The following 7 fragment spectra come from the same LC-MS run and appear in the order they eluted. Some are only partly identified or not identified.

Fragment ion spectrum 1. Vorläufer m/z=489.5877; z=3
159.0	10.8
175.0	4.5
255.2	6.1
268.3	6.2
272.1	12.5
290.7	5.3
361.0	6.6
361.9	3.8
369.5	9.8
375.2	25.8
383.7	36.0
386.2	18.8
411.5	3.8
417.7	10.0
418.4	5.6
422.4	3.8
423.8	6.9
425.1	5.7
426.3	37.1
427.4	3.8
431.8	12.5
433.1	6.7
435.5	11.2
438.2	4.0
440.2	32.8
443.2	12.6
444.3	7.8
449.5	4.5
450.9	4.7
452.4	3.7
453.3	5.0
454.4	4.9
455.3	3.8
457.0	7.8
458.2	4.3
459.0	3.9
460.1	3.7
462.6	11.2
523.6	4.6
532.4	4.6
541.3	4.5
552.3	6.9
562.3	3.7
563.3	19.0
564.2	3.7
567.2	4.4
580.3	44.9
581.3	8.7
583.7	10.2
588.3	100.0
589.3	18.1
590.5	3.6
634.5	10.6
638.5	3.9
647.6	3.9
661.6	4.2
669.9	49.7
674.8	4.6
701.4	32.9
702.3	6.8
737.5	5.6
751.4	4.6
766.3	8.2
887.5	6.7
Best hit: KAD(+57.02)AHWITTPNR
Estimated confidence: possible, 50%
Could also be: KADAH(+57.02)WITTPNR (unlikely, 20%)
Observed mass: 1465.741 Da
Peak annotations for the leading candidate: 159.0: Imm-W, 175.0: y1, 272.1: y2-NH3, 290.7: b5^2, 383.7: b6^2, 386.2: y3, 440.2: b7^2, 443.2: b4, 541.3: b9^2, 562.3: b5-H2O, 563.3: b5-NH3, 564.2: b5-NH3 13C, 580.3: b5, 581.3: b5 13C, 588.3: y5, 589.3: y5 13C, 634.5: y10^2, 669.9: y11^2, 701.4: y6, 702.3: y6 13C, 766.3: b6, 887.5: y7

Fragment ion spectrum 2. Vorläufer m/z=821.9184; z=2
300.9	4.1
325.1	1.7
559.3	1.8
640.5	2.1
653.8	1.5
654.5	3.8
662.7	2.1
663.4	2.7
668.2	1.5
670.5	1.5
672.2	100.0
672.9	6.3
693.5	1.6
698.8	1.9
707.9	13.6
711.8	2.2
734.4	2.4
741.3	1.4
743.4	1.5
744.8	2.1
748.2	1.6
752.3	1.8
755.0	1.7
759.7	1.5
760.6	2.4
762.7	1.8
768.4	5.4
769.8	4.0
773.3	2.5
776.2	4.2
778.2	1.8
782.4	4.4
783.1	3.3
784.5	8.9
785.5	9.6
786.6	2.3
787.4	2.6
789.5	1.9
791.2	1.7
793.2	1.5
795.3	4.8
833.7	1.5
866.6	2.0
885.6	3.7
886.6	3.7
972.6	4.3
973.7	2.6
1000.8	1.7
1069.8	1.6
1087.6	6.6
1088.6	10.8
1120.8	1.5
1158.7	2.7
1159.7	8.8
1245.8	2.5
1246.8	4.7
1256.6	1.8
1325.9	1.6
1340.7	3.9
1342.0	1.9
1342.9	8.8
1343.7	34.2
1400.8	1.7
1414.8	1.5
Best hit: SAAAPSAS(+27.99)STPTAIASPK
Estimated confidence: likely, 80%
Could also be: SAAAPSASS(+27.99)TPTAIASPK (unlikely, 5%)
Observed mass: 1641.822 Da
Peak annotations for the leading candidate: 672.2: y14^2, 707.9: y15^2, 784.5: y8, 885.6: y9, 972.6: y10, 973.7: y10 13C, 1087.6: y11, 1158.7: y12, 1245.8: y13, 1342.9: y14

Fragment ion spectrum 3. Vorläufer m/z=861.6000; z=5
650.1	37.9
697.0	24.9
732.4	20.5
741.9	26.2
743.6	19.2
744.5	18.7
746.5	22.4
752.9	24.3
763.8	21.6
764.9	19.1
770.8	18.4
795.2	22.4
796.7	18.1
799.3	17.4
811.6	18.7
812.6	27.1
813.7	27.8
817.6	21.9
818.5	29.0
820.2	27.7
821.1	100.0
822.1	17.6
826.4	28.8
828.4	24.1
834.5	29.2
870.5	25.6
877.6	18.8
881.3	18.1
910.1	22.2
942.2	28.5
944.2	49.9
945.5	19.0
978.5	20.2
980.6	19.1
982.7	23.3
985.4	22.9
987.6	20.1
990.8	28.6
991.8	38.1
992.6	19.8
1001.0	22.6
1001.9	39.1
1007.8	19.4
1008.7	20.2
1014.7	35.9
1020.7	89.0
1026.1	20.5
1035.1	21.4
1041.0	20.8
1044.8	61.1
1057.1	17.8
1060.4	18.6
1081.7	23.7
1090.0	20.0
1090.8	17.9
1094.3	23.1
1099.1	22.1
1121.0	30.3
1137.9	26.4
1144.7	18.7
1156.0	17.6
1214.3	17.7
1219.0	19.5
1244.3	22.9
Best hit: FVEGVVDPEDGVSGTDFDYSVSNFVDNLYGYPEGKDTLR at M+2
Estimated confidence: probable, 90%
Modifications: none | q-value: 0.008 | Observed mass: 4302.964 Da (M+2 peak) | Residues whose order the peaks leave open: F1-D7, P8-V12, G14-Y19, S22-N23, F24-V25, D26-L28, Y29-P32, E33-R39
Peak annotations: 650.1: y11^2, 746.5: b7, 818.5: y7, 821.1: y14^2, 944.2: y16^2, 991.8: y26^3, 1014.7: b19^2 or y27-H2O^3, 1020.7: y27^3, 1044.8: y18^2, 1094.3: y19^2, 1137.9: y20^2

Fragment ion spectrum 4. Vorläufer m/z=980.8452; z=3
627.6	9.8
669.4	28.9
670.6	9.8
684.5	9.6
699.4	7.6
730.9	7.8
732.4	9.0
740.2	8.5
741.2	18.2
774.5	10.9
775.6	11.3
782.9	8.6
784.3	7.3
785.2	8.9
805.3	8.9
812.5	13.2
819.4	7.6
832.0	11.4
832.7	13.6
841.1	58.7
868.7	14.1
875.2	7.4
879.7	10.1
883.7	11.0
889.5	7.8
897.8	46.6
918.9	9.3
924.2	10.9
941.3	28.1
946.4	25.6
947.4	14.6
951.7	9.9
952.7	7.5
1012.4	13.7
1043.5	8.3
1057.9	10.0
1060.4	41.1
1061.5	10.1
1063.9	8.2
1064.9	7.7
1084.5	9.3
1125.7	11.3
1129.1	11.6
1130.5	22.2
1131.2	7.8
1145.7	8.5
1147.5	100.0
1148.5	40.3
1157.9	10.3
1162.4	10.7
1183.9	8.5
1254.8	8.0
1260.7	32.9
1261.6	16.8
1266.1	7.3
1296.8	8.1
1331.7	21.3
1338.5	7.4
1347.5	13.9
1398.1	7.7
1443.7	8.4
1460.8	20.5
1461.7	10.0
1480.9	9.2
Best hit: (+57.02)-KQEIIKVTEQLIEAISNGDFESYTK
Estimated confidence: unlikely, 30%
Could also be: K(+57.02)QEIIKVTEQLIEAISNGDFESYTK (unlikely, 20%); KQE(+57.02)IIKVTEQLIEAISNGDFESYTK (unlikely, 10%)
Observed mass: 2939.514 Da
Peak annotations for the leading candidate: 669.4: b5, 684.5: b11^2, 730.9: y13^2, 741.2: b12^2, 774.5: y6, 841.1: b14^2, 889.5: y7, 897.8: b15^2, 941.3: b16^2, 946.4: y8, 947.4: y8 13C, 1043.5: y9-NH3, 1060.4: y9, 1061.5: y9 13C, 1084.5: b19^2, 1130.5: y10-NH3, 1147.5: y10, 1148.5: y10 13C, 1157.9: b20^2, 1254.8: b10, 1260.7: y11, 1261.6: y11 13C, 1266.1: b22^2, 1331.7: y12, 1338.5: b23-H2O^2, 1347.5: b23^2, 1398.1: b24^2, 1460.8: y13, 1461.7: y13 13C, 1480.9: b12

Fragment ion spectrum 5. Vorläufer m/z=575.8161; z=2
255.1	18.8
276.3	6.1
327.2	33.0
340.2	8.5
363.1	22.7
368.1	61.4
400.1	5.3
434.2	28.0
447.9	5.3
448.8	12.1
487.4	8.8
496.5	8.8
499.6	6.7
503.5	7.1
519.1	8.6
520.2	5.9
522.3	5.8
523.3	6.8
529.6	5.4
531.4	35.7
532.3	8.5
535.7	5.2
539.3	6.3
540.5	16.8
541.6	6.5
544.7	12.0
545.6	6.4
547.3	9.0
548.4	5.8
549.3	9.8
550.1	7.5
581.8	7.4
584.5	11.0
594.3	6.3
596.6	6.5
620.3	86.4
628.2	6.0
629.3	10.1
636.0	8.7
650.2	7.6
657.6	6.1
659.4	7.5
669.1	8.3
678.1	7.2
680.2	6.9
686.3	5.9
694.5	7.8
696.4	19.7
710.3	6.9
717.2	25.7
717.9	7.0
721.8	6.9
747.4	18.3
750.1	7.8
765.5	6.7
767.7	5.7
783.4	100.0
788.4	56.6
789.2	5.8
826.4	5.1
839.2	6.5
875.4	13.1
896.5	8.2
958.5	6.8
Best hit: (+27.99)-LLIYWASTR
Estimated confidence: probable, 90%
Modifications: formylation on the N-terminus | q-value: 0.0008 | Observed mass: 1149.618 Da | Residues whose order the peaks leave open: L1-L2, T8-R9
Peak annotations: 255.1: b2, 276.3: y2, 340.2: a3, 363.1: y3, 368.1: b3, 434.2: y4, 448.8: y7^2, 531.4: b4, 532.3: b4 13C, 620.3: y5, 717.2: b5, 783.4: y6, 788.4: b6, 875.4: b7, 896.5: y7, 958.5: b8-H2O

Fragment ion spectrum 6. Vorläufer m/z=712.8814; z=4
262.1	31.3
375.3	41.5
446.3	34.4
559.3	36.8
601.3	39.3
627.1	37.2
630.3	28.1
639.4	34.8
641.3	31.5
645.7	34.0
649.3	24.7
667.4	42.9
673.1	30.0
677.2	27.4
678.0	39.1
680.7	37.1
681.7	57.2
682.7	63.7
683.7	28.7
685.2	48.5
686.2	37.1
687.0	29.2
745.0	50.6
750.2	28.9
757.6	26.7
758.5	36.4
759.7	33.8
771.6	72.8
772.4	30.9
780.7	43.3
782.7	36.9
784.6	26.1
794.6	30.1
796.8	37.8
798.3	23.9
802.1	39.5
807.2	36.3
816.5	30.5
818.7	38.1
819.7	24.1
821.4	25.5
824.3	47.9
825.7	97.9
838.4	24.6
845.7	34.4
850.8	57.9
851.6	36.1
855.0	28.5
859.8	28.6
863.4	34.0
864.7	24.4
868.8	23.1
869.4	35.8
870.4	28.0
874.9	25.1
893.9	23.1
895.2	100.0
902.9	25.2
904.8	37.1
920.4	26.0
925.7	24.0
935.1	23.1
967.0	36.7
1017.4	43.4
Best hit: AEMDVRNAIVLFSLSAAGVSQELAISR at M+1
Estimated confidence: probable, 95%
Modifications: none | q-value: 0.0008 | Observed mass: 2847.496 Da (M+1 peak) | Residues whose order the peaks leave open: A1-V10, S13-L14, G18-S20, Q21-E22, S26-R27
Peak annotations: 262.1: y2, 375.3: y3, 446.3: y4, 559.3: y5, 745.0: y15^2, 780.7: b14^2, 798.3: b7-H2O or y7-H2O, 816.5: y7, 818.7: y16^2, 824.3: b15^2, 859.8: b16^2, 874.9: y17^2, 895.2: b17^2

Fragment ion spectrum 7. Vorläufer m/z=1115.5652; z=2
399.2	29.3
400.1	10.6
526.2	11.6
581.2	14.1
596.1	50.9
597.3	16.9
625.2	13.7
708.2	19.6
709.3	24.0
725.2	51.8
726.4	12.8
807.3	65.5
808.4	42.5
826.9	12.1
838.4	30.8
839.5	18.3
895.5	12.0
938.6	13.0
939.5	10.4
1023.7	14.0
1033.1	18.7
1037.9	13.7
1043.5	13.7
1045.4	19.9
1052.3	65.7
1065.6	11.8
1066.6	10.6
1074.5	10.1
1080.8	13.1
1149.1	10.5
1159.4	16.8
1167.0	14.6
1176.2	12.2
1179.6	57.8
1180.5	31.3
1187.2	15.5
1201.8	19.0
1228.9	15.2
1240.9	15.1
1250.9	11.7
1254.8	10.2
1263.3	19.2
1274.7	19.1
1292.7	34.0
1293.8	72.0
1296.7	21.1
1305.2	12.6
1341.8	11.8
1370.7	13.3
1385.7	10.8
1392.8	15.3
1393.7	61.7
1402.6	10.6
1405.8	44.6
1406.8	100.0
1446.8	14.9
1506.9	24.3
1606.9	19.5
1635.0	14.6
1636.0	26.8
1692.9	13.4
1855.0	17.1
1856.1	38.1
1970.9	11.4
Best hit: (+27.99)-VPEGDVTVILNNLLEGYDNK
Estimated confidence: probable, 90%
Modifications: formylation on the N-terminus | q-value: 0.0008 | Observed mass: 2229.116 Da | Residues whose order the peaks leave open: P2-D5, N12-L13, G16-Y17, D18-K20
Peak annotations: 526.2: b5, 596.1: y5, 625.2: b6, 708.2: y6-NH3 or b7-H2O, 725.2: y6, 726.4: b7, 807.3: b8-H2O, 808.4: b8-H2O 13C, 838.4: y7, 839.5: y7 13C, 938.6: b9, 1052.3: y19^2, 1065.6: y9, 1179.6: y10, 1180.5: y10 13C, 1274.7: y11-H2O, 1292.7: y11, 1392.8: b13, 1405.8: y12, 1606.9: a15, 1635.0: b15, 1855.0: b17

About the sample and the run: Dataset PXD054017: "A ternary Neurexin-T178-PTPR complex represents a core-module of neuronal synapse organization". Species in the dataset: Mus musculus and Rattus norvegicus. Conditions of this sample: material: brain membrane fraction; treatment: affinity purification with anti-GBRA1; method: Orbitrap Elite, CID top10. Digestion was done with trypsin. Fragment masses are of low resolution, good to about 0.5 m/z.